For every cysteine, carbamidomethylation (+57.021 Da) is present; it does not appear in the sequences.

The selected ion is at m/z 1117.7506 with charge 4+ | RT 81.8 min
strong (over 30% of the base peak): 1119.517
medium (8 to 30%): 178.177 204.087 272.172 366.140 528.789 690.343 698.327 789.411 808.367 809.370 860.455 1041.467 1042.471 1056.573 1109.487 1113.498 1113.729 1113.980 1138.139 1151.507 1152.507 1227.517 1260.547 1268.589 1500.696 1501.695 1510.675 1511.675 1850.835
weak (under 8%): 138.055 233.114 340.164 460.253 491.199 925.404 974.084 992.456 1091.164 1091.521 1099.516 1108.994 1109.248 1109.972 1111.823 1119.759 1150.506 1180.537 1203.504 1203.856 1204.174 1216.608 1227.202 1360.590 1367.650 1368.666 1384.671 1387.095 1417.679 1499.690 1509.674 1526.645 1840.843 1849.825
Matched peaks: y(2) +PR (272.172), y(4) +ST (460.253), y(6) +TE (690.343), y(7) +V (789.411), y(8) +A (860.455), y(10) +PV (1056.573), y(10)^2 (528.789), y(11) +C (1216.608), y(13) +SN (1417.679), b(24)^2 (1387.095), b(25)^3 +F (974.084), b(29)^3 (1138.139), b(31)^3 +PV (1203.504), parent-17^4 (1113.498)
Best match: ENQEGDKEEDHAGTFQIIDEEETQFMSNCPVAVTESTPR
Probability: 90%
Also possible: -
Formula: C185H283N51O74S2 | Calculated monoisotopic mass: 4466.9391 Da | Precursor mass error: +7.7 ppm | Matched intensity: 23% | Cleavages seen: 10 of 38 | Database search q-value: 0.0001
Likely interfering peptide: LYQSAGGMPGGMPGGFPGGGAPPSGGASSGPTIEEVD [z=3] - y(2) (233.114), y(4) (491.199), b(8) (808.367), b(12) (1150.506), y(16) (1499.690)

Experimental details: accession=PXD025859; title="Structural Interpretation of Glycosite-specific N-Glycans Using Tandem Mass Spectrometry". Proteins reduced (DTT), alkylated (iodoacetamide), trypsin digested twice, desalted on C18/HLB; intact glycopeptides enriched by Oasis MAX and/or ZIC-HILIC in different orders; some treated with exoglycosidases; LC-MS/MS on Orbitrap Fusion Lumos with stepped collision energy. Experimental condition: organism: Mus musculus; material: brain; treatment: untreated; extract: MAX glycopeptide enrichment. Protein cleavage by trypsin. Mass spectrometer Orbitrap Fusion Lumos, fragmentation HCD.